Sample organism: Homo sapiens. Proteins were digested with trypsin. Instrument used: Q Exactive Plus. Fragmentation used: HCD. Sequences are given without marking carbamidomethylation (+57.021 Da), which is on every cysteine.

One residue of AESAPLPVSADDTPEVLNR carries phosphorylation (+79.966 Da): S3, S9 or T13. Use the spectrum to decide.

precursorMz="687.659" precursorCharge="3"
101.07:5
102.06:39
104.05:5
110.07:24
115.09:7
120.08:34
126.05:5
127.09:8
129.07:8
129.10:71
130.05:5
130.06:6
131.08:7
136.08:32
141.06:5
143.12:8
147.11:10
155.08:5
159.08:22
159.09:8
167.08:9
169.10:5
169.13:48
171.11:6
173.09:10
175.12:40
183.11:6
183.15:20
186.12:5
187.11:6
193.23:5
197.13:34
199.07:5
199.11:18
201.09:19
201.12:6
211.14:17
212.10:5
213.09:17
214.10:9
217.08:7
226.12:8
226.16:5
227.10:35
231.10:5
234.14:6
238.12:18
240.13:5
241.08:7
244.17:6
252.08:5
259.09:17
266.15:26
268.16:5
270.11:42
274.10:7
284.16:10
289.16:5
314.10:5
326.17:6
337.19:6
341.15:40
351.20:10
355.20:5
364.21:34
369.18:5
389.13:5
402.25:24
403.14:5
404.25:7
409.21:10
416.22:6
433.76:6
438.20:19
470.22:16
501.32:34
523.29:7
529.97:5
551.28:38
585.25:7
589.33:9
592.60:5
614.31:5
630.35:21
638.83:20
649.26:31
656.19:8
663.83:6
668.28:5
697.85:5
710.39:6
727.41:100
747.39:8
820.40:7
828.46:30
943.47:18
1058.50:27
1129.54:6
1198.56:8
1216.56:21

Result: site S3, AES[Phospho]APLPVSADDTPEVLNR. Ion evidence (b6 at 649.26 and y11 at 1216.56) fits S3, not S9. ion(s): b6 at 649.26, y7 at 828.46 and y9 at 1058.50 | fits: S3 | does not fit: T13.

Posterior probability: 0.98
Fragment annotation: {"y1": 175.12, "y2": 289.16, "y3": 402.25, "y4": 501.32, "y5": 630.35, "y6": 727.41, "y6++": 364.21, "y7": 828.46, "y8": 943.47, "y9": 1058.50, "y10": 1129.54, "y11": 1216.56, "b2": 201.09, "b6": 649.26, "y6-NH3": 710.39, "y6-H2O++": 355.20, "y11-H2O": 1198.56, "y13-H2O++": 697.85, "b3-H3PO4": 270.11, "b4-H3PO4": 341.15, "b5-H3PO4": 438.20, "b6-H3PO4": 551.28, "b8-H3PO4": 747.39, "a2": 173.09, "int. SA-CO": 131.08, "int. SA-H2O": 141.06, "int. SA": 159.08, "int. AP": 169.10, "int. PV-CO": 169.13, "int. TP-CO": 171.11, "int. PL-CO": 183.15, "int. VS": 187.11, "int. PV": 197.13, "int. DT-H2O": 199.07, "int. TP": 199.11, "int. PL": 211.14, "int. DT": 217.08, "int. PE": 227.10, "int. PVS-H2O": 266.15, "int. SAD": 274.10, "int. PVS": 284.16, "int. PEV": 326.17, "int. SADD": 389.13, "int. ADDT": 403.14, "int. PVSAD": 470.22, "E immonium": 102.06}